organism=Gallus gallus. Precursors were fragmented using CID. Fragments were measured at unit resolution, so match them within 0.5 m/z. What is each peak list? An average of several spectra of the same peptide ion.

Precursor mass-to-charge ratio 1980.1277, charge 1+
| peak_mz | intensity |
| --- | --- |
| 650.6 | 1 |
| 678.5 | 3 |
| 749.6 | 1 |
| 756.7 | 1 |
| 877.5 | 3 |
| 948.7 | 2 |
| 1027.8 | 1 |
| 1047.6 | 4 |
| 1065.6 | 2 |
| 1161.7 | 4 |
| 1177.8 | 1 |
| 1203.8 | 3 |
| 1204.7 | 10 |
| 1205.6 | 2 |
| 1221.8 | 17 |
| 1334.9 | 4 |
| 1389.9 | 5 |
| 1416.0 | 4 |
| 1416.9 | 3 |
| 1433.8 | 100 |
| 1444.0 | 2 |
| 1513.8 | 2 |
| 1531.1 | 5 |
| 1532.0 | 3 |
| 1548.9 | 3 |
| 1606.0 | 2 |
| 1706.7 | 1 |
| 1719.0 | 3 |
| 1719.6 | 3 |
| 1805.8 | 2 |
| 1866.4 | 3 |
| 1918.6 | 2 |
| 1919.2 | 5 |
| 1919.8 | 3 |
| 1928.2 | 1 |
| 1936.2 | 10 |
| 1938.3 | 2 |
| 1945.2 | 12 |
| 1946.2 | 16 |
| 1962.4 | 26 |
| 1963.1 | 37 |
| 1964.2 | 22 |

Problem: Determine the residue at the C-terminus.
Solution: Arginine, i.e. R.

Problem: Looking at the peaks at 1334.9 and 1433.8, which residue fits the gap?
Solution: The distance between the peaks is 98.9, which fits the residue mass of valine (V), 99.1.

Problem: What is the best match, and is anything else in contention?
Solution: NFLGDVIPPGITIVAQAVR
Probability correct: 0.99

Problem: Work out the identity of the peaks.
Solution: y12 1221.8, y13 1334.9, y14 1433.8, y15 1548.9, y16 1606.0, y17 1719.0, y12-NH3 1204.7, precursor-NH3 1963.1, y12-NH3+i 1205.6